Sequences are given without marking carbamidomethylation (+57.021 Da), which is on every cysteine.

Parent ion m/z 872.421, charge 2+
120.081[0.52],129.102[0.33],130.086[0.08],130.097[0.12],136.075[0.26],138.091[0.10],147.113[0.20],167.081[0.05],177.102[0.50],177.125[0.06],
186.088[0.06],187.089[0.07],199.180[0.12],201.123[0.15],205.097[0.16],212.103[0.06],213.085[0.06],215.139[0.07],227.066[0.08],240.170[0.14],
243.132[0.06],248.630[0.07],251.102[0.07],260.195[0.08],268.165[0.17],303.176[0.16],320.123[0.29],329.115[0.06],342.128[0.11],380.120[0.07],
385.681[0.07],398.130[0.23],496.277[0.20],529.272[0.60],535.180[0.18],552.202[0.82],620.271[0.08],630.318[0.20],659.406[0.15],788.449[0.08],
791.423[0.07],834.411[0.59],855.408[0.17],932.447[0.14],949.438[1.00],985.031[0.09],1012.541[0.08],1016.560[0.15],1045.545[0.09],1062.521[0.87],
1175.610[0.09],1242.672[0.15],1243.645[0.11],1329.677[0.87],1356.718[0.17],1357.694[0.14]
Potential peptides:
* ENGNPGLIDGFTPEQR, confident
PTMs: none
Molecular formula: C74H114N22O27
Calculated mass: 1742.8224 Da
Bonds covered: 8 of 15
From protein: Endothelin-converting enzyme/putative endopeptidase (SAMN05444388_108136, A0A1M5RHI3)
Location: 616-631
Taxon: Flavobacterium johnsoniae
Neutral mass: 1742.827 Da
Order taken from the database: E1-N4, P5-G6, G10-F11, P13-E14, Q15-R16
Explained peaks: 303.176 -> y2+, 529.272 -> y4+, 630.318 -> y5+, 834.411 -> y7+, 949.438 -> y8+, 1062.521 -> y9+, 1175.610 -> y10+, 1329.677 -> y12+, 227.066 -> b2-NH3+, 398.130 -> b4-NH3+, 552.202 -> b6-NH3+, 177.102 -> internal GF-CO, 205.097 -> internal GF, 212.103 -> internal NP, 268.165 -> internal PGL, 320.123 -> internal DGF, 496.277 -> internal PGLID, 120.081 -> immonium F

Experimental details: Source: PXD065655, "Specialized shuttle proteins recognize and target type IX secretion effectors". Sample: Flavobacterium johnsoniae. Recorded for this sample: strain: CJ1827 (streptomycin-resistant derivative of ATCC 17061); material: cell lysate; medium: Casitone Yeast Extract (CYE); extract: anti-GFP co-immunoprecipitation after DSSO cross-linking. Cleavage enzyme: trypsin. The mass spectrometer used for acquisition was Q Exactive Plus. Fragments with a clear isotope pattern were recalculated as singly charged ions.